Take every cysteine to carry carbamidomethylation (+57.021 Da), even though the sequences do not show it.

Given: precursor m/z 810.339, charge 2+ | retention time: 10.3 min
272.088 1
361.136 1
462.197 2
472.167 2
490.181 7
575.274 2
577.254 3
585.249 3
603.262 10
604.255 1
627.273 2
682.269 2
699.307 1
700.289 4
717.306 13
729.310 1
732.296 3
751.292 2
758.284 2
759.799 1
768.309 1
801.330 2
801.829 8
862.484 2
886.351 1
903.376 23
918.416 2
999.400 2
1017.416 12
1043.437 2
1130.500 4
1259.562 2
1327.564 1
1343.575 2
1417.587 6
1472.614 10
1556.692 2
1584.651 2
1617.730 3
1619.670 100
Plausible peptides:
1) SDSAELNPNDDGKEE (prob. 99%)
PTMs: none
Monoisotopic mass: 1618.6595 Da
Matched intensity: 88%
Backbone bonds with an ion: 8 of 14
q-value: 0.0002
Measured neutral mass: 1618.663 Da
Residues the ladder does not order: S1-D2, S3-A4, P8-D10, D11-K13
What each peak is: 272.088 b3-H2O, 361.136 b4, 472.167 b5-H2O, 490.181 b5, 577.254 y5, 585.249 b6-H2O, 603.262 b6, 627.273 PNDDGK internal, 699.307 b7-H2O, 700.289 b7-NH3, 717.306 b7, 801.330 p-H2O(2+), 801.829 p-NH3(2+), 886.351 y8-NH3, 903.376 y8, 999.400 y9-H2O, 1017.416 y9, 1043.437 b10, 1130.500 y10, 1259.562 y11, 1343.575 b13, 1417.587 y13, 1472.614 b14, 1619.670 p

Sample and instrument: This sample is of Phytophthora nicotianae origin. Sample details: material: zoospore flagella membrane fraction; time: zoospore stage; medium: V8 liquid medium, then 2% water agar for 7 days, zoospores released in water; extract: membrane-enriched (Mem-PER), SDS-PAGE gel band in-gel tryptic digest. Protease used: trypsin. These spectra were measured on timsTOF Pro.